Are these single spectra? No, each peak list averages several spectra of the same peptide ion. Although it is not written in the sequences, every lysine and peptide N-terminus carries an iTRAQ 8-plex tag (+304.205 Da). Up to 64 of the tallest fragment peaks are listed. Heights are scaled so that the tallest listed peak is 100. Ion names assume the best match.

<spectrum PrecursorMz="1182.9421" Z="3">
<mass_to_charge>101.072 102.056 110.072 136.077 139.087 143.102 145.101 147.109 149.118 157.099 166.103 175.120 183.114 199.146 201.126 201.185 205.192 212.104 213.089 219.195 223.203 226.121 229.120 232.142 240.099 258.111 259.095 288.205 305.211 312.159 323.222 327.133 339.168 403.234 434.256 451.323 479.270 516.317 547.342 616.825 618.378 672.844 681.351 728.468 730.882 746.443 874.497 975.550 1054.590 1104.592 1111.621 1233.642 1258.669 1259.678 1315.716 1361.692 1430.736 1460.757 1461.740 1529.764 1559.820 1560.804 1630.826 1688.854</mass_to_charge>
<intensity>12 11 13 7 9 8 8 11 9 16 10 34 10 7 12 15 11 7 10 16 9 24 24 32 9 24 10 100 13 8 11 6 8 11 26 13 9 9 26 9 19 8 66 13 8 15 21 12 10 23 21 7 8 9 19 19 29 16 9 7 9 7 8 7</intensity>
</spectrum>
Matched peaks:
101.072  immonium Q
102.056  immonium E
175.120  y1
183.114  internal-TV-H2O
199.146  internal-VV
201.126  internal-TV
212.104  internal-PN
229.120  internal-EV
240.099  internal-EQ-H2O
258.111  internal-EQ
288.205  y2
305.211  tag ion
327.133  internal-PND
403.234  y3
434.256  b1
479.270  y8++
516.317  y4
547.342  b2
618.378  b3
728.468  y6
746.443  b4
874.497  b5
975.550  b6
1054.590  y9
1104.592  b7
1111.621  y10
1258.669  y11
1259.678  y11 isotope
1315.716  y12
1361.692  b9
1430.736  y13
1460.757  b10
1461.740  b10 isotope
1529.764  y14
1559.820  b11
1560.804  b11 isotope
1630.826  y15
1688.854  b12
Ranked matches:
* EIAQQTEQEVVEVETVN[Deamidated]GFGPNDVILDIR: near certain, 99%
PTMs: deamidation on N17
Intensity explained: 64%
Source protein: tRNA sulfurtransferase (thiI, P77718)
Residues: 386-414
Organism: Escherichia coli

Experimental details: Organism of origin: Escherichia coli. Fragmentation by HCD.